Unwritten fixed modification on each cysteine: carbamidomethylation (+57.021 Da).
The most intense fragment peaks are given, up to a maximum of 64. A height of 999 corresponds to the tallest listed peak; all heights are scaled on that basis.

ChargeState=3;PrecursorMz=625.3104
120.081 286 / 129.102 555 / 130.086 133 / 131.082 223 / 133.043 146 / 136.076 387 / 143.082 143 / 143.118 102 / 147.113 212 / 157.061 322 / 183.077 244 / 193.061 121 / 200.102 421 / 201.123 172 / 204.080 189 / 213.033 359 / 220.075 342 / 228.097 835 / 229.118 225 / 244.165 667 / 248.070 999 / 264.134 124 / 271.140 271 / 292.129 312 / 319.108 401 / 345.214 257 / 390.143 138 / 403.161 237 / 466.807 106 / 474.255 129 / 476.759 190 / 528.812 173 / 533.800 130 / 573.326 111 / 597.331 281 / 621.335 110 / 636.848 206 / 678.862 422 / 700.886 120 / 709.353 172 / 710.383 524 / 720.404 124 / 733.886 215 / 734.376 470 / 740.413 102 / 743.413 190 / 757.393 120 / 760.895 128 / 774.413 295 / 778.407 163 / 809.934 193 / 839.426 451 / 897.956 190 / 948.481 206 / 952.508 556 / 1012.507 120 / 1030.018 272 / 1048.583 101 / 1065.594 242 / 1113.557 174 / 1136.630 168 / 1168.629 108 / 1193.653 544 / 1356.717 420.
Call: SCAAQYGALLEHVETPK (99%)
Mods: only the fixed ones
Precursor mass error: +2.9 ppm
Matched intensity: 62%
Bond coverage: 15 of 16
From protein: Bromodomain-containing protein 8 isoform X1 (LOC113509047, A0A7E5X4G7)
Taxon: Trichoplusia ni
Measured neutral mass: 1872.909 Da
Order not shown by the fragments: S1-C2
Fragment ions: 129.102 -> y1-H2O+, 130.086 -> y1-NH3+, 133.043 -> imm. C(cam), 136.076 -> imm. Y, 143.082 -> int AA, 147.113 -> y1+, 200.102 -> int AQ, 220.075 -> a2+, 229.118 -> y4-NH3++, 244.165 -> y2+, 248.070 -> b2+, 264.134 -> int QY-CO, 271.140 -> int AAQ, 292.129 -> int QY, 319.108 -> b3+, 345.214 -> y3+, 390.143 -> b4+, 474.255 -> y4+, 476.759 -> y8++, 573.326 -> y5+, 597.331 -> y11++, 678.862 -> y12++, 710.383 -> y6+, 733.886 -> y13-H2O++, 734.376 -> y13-NH3++, 778.407 -> y14++, 839.426 -> y7+, 952.508 -> y8+, 1065.594 -> y9+, 1136.630 -> y10+, 1193.653 -> y11+, 1356.717 -> y12+

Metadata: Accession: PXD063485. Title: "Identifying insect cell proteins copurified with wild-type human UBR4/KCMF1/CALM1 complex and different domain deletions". Source species: Trichoplusia ni. The sample: strain: High Five cells; material: purified recombinant human UBR4/KCMF1/CALM1 complex with copurified insect proteins; extract: HisTrap affinity and size-exclusion purification. Proteins were digested with trypsin. Fragmentation: HCD; instrument: Orbitrap Exploris 480.